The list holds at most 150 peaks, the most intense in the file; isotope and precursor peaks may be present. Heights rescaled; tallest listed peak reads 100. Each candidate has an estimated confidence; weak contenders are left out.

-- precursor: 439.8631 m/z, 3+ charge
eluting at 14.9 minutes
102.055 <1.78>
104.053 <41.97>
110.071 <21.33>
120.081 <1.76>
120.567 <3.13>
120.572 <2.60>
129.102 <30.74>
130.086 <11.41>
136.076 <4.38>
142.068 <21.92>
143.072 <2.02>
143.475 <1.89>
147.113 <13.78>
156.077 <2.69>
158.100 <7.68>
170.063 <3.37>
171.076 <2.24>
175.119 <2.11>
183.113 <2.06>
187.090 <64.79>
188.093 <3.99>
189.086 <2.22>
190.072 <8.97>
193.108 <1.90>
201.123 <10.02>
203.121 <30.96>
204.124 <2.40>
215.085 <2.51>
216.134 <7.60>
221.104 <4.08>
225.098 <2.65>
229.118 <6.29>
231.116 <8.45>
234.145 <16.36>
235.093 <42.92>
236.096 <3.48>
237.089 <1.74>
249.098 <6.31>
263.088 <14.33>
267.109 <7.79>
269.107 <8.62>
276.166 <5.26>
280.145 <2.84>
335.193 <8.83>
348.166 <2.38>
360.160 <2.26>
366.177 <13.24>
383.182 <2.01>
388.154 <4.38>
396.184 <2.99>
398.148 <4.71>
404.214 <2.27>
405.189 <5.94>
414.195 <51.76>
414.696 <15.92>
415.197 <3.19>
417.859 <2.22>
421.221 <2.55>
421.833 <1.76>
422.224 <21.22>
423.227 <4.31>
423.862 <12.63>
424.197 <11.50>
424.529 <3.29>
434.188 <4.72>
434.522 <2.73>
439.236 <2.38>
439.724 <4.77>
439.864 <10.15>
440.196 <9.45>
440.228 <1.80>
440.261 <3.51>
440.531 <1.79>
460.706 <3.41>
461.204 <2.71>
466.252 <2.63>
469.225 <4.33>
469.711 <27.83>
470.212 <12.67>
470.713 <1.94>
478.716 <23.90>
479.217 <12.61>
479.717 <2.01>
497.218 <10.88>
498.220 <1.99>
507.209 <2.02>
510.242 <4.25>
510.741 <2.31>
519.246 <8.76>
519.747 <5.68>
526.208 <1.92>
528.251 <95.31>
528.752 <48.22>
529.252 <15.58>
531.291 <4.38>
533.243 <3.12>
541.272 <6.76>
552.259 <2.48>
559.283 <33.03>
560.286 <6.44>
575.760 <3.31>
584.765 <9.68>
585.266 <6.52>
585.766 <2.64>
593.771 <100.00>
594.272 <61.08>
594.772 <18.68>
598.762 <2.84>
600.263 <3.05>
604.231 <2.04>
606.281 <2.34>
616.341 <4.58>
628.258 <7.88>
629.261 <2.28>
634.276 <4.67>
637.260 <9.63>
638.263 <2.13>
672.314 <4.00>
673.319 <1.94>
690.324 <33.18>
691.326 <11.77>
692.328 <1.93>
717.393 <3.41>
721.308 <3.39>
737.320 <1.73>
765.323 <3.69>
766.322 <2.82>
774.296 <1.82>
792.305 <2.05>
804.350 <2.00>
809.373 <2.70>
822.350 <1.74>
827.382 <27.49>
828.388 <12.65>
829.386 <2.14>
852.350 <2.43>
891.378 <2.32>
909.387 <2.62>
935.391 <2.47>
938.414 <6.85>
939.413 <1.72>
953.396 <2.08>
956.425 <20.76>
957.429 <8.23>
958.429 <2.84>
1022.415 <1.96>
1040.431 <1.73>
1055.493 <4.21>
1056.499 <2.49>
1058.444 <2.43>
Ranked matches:
- MMVEHMHSTSK (0.99)
Mods: none
Chemical formula: C53H88N16O17S3
Calculated mass: 1316.5675 Da
Mass error: -0.1 ppm
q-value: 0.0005
Protein match: Condensin complex subunit 1 (dpy-28, Q9U2M1)
Species: Caenorhabditis elegans
Measured neutral mass: 1316.567 Da
Annotated peaks:
y10++	593.77
y9++	528.25
y10++ iso1	594.27
y7++	414.20
y9++ iso1	528.75
a2	235.09
M immonium	104.05
y6	690.32
y5	559.28
internal MV-CO	203.12
y1-H2O	129.10
y8-H2O++	469.71
y7	827.38
y8++	478.72
H immonium	110.07
y4	422.22
y8	956.43
y10++ iso2	594.77
y2	234.15
y7++ iso1	414.70
y9++ iso2	529.25
b2	263.09
y1	147.11
internal VEH	366.18
y8-H2O++ iso1	470.21
y7 iso1	828.39
y8++ iso1	479.22
y6 iso1	691.33
y1-NH3	130.09
internal MVEH	497.22
parent+++	439.86
internal VE-CO	201.12
y10-H2O++	584.77
parent+++ iso1	440.20
y3	335.19
y9-H2O++	519.25
internal HM	269.11
internal MV	231.12
y8 iso1	957.43
b5	628.26
internal EH	267.11
y2-H2O	216.13
y8-H2O	938.41
y5-H2O	541.27
y10-H2O++ iso1	585.27
y5 iso1	560.29
internal EH-H2O	249.10
internal VE	229.12
y7-H2O++	405.19
y9-H2O++ iso1	519.75
parent-NH3+++	434.19
internal EHM	398.15
y4 iso1	423.23
y9	1055.49
y6-H2O	672.31
a2 iso1	236.10
y7++ iso2	415.20
a5	600.26
y10+++	396.18
y5++	280.15
y8 iso2	958.43
parent-NH3+++ iso1	434.52
y7-H2O	809.37
internal HS	225.10
y10-H2O++ iso2	585.77
y9 iso1	1056.50
internal MV-CO iso1	204.12
internal VEH-H2O	348.17
b5 iso1	629.26
y4-H2O	404.21
internal MVE	360.16
internal ST-H2O	171.08
internal ST	189.09
y7 iso2	829.39
y8++ iso2	479.72
internal MVEH iso1	498.22
y8-H2O++ iso2	470.71
y6-H2O iso1	673.32
y6 iso2	692.33
parent+++ iso2	440.53
E immonium	102.06
y8-H2O iso1	939.41

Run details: The sample comes from Caenorhabditis elegans. The sample: treatment: BS3 cross-linking; dose: 0.5 mM BS3; extract: in-gel trypsin digest of cross-linked bands. The peptides result from digestion with trypsin. The instrument was Orbitrap Ascend.